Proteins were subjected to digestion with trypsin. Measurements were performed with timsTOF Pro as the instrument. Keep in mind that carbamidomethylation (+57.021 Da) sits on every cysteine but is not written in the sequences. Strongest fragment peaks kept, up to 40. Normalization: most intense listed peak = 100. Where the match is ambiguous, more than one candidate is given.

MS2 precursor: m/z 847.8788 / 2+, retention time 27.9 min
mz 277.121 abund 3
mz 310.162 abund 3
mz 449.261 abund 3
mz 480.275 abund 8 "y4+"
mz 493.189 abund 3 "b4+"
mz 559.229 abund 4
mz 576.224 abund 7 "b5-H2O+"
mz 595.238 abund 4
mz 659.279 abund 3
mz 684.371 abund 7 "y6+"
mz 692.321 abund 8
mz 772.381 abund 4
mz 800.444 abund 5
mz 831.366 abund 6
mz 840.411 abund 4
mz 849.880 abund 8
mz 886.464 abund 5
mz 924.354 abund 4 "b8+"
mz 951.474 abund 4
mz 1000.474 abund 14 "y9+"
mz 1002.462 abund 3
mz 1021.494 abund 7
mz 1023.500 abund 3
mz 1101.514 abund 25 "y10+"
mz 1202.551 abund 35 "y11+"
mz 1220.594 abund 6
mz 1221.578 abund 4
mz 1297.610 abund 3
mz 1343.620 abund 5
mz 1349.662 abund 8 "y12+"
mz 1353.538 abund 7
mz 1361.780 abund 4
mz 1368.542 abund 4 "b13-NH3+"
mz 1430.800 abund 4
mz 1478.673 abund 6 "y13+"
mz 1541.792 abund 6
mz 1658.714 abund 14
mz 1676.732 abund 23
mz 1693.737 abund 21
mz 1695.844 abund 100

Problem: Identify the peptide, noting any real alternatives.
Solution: ESEFTTDNSGFAVYK
Estimated confidence: very high